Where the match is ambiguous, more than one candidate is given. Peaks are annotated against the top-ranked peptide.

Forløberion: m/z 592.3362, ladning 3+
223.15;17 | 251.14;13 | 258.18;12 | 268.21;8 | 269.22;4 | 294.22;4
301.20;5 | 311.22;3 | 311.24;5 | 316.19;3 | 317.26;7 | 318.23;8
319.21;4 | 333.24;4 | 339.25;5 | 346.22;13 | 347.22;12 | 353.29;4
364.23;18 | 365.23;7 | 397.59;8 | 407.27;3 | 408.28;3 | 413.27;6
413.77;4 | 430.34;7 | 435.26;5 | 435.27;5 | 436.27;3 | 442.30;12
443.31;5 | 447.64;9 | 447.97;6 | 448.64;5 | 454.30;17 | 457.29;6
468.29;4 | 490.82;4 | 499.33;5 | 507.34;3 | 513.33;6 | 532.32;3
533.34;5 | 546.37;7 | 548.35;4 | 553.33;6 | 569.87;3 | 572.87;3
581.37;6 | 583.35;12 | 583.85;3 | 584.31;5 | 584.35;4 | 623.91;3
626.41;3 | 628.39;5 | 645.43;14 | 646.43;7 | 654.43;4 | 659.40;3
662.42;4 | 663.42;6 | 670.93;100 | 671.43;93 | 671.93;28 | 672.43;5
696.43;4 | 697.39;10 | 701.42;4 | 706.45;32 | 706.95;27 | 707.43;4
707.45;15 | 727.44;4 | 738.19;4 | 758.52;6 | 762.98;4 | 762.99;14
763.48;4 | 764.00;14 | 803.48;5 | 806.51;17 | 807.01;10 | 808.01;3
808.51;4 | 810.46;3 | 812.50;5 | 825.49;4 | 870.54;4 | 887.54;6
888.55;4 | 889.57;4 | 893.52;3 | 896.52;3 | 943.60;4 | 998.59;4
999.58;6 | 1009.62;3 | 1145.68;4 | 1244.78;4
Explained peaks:
223.15 → a2
251.14 → b2
317.26 → y3
346.22 → b3-H2O
364.23 → b3
430.34 → y4
435.27 → b4
447.64 → y12^3+
532.32 → b5
645.43 → y6
646.43 → y6 13C
670.93 → y12^2+
697.39 → y13-H2O^2+
706.45 → y13^2+
758.52 → y7
762.99 → y14^2+
887.54 → y8
Best hit: YSLAPVAK(cm)ELQSLLGK
ID confidence: more likely than not
Precursor neutral mass: 1773.987 Da

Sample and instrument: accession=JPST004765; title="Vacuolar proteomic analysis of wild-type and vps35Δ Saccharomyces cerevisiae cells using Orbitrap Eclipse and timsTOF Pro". The sample was taken from Saccharomyces cerevisiae. Recorded for this sample: strain: BY4741; material: isolated vacuoles; genotype: vps35 deletion; time: stationary phase. For digestion, trypsin was used. MS2 resolution: low (0.5 m/z tolerance).